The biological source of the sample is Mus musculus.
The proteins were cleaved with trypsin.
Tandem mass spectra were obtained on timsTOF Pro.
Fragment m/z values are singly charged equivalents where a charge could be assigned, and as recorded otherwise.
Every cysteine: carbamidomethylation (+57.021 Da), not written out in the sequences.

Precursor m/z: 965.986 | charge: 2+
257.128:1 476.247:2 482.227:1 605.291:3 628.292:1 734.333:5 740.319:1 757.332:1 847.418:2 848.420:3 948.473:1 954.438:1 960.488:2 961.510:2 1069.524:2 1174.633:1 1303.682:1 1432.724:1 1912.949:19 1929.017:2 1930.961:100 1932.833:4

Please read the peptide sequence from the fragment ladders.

The precursor at m/z 965.986 with charge 2+ has a neutral mass of 1929.957 Da.

Starting from water plus a proton (19.018), the y series reads from the C-terminus:
y? 476.247: +457.229 = a stretch that the mass alone does not identify
y? 605.291: +129.044 = E
y? 734.333: +129.042 = E
y? 847.418: +113.085 = L/I
y? 960.488: +113.070 = L/I
y? 1174.633: +214.145 = tentatively L/I + T, order unknown
y? 1303.682: +129.049 = E
y? 1432.724: +129.042 = E
Intact peptide (MH+) less the final y ion: 498.24 = a stretch that the mass alone does not identify

b ions in order from the N-terminus, measured from a proton (1.007):
b2 257.128: +256.121 = a mass that would fit Q + Q
b? 628.292: +371.164 = a stretch that the mass alone does not identify
b? 757.332: +129.040 = E

Joining the ladders at b 257.128 and y 1432.724: 242.12 = tentatively E + L/I, or K + N, or N + Q, order unknown

These steps get as far as <256.121><242.12>EE<214.145>LLEE<457.229>, leaving the gaps open. Any L could be I.

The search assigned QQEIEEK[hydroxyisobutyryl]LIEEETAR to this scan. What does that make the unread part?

QQ accounts for the 256.121 gap (calc. 256.117).
EI accounts for the 242.12 gap (calc. 242.127).
K[hydroxyisobutyryl] accounts for the 214.145 gap (calc. 214.132).
ETAR accounts for the 457.229 gap (calc. 457.228).
Its calculated mass is 1929.953 Da, and the precursor gives 1929.957.

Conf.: 90%
Fragment assignments:
476.25: y_4
605.29: y_5
734.33: y_6
847.42: y_7
960.49: y_8
1174.63: y_9
1303.68: y_10
1432.72: y_11
257.13: b_2
628.29: b_5
757.33: b_6
482.23: b_4-NH3
740.32: b_6-NH3
954.44: b_7-NH3
1930.96: prec